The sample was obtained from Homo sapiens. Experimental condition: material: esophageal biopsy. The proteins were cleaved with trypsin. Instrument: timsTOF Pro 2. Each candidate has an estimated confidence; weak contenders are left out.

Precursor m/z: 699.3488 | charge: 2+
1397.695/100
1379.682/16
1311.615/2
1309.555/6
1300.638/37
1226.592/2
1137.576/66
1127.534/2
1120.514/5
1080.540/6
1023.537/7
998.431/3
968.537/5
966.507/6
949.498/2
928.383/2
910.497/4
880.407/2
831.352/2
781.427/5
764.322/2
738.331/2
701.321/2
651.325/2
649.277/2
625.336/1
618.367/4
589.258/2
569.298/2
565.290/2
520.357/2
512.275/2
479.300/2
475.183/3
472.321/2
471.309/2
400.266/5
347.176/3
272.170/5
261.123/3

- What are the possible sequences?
  PYGGGGQYFAKPR (99%)

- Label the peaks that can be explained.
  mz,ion
261.123,b(2)
272.170,y(2)
400.266,y(3)
471.309,y(4)
512.275,y(9)²⁺
569.298,y(11)²⁺
618.367,y(5)
781.427,y(6)
949.498,y(8)-NH3
966.507,y(8)
998.431,b(10)
1023.537,y(9)
1080.540,y(10)
1137.576,y(11)
1300.638,y(12)
1397.695,precursor

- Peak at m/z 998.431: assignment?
  The peak at m/z 998.431 is the ion b(10), which here means the first 10 residues (PYGGGGQYFA), charge 1+.

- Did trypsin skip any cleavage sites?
  None.

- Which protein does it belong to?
  Heterogeneous nuclear ribonucleoprotein A1 (HNRNPA1, P09651), residues 340 to 352.